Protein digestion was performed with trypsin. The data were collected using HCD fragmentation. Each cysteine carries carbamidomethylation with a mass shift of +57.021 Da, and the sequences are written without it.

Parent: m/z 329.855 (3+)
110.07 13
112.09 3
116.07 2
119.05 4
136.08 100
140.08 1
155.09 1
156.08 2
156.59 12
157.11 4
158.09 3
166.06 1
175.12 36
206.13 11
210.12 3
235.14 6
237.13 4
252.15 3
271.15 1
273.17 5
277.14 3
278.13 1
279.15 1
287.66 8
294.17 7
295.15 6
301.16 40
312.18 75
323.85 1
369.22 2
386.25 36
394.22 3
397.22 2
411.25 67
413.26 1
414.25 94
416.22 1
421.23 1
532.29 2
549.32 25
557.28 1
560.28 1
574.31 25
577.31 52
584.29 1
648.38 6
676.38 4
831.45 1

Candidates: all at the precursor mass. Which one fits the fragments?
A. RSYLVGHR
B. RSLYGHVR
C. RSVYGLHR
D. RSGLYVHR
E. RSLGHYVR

Answer: D

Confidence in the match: high
Matched peaks:
imm. H	110.07
imm. R-NH3	112.09
imm. Y	136.08
y2^2	156.59
y1-H2O	157.11
y1-NH3	158.09
y1	175.12
y3^2	206.13
internal-VH	237.13
a3	273.17
y4-NH3^2	279.15
y4^2	287.66
y2-H2O	294.17
y2-NH3	295.15
b3	301.16
y2	312.18
precursor-H2O^3	323.85
a4	386.25
y3-NH3	394.22
b4-NH3	397.22
y3	411.25
b4	414.25
y7^2	416.22
a5	549.32
y4-NH3	557.28
b5-NH3	560.28
y4	574.31
b5	577.31
a6	648.38
b6	676.38
y7	831.45